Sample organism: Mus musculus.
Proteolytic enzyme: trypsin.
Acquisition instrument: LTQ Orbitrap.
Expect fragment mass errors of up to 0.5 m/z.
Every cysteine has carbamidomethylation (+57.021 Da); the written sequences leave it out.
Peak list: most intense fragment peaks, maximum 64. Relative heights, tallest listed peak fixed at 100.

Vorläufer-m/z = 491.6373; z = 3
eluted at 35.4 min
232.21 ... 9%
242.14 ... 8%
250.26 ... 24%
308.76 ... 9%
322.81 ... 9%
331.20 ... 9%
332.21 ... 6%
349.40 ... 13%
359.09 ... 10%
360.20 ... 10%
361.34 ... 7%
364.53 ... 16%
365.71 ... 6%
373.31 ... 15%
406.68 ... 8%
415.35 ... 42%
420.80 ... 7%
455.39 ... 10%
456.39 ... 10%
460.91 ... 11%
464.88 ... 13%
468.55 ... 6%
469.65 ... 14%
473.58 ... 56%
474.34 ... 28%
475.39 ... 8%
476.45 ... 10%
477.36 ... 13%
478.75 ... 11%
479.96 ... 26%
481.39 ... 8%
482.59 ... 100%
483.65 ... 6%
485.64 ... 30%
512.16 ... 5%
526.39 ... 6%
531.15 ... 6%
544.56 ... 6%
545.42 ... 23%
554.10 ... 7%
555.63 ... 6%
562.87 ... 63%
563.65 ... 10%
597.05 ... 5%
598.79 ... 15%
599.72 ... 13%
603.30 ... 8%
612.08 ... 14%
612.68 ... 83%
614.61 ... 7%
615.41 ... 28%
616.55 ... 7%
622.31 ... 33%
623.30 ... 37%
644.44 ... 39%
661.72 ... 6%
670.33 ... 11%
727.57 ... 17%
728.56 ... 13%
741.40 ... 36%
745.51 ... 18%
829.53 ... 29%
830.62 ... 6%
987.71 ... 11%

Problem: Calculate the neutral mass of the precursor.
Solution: With 1.00728 as the proton mass, (m/z − 1.00728) × 3 = 1471.890 Da.

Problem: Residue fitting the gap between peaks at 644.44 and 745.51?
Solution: A residue mass of 101.05, that of threonine (T), matches the observed gap of 101.07.

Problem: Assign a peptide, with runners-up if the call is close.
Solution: IR(+6.02)PTAVTLEHVPK(+6.02) (near certain, 99%)

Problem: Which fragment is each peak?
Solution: {"250.26": "y2", "349.40": "y3", "615.41": "y5", "829.53": "y7", "415.35": "y7(2+)", "464.88": "y8(2+)", "545.42": "b5", "644.44": "b6", "322.81": "b6(2+)", "745.51": "b7", "987.71": "b9", "562.87": "b10(2+)", "612.68": "b11(2+)", "232.21": "y2-18", "420.80": "b8-18(2+)", "373.31": "b3 or b7(2+)", "485.64": "prec-18(3+)", "616.55": "y5 M+1", "830.62": "y7 M+1"}

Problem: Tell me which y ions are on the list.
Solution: y2, y3, y5, y7 and y8.

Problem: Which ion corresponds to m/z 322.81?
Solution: Assignment for m/z 322.81: b6(2+), i.e. the first 6 residues (IRPTAV), charge 2+.

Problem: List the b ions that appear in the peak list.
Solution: b5, b6, b7, b9, b10 and b11.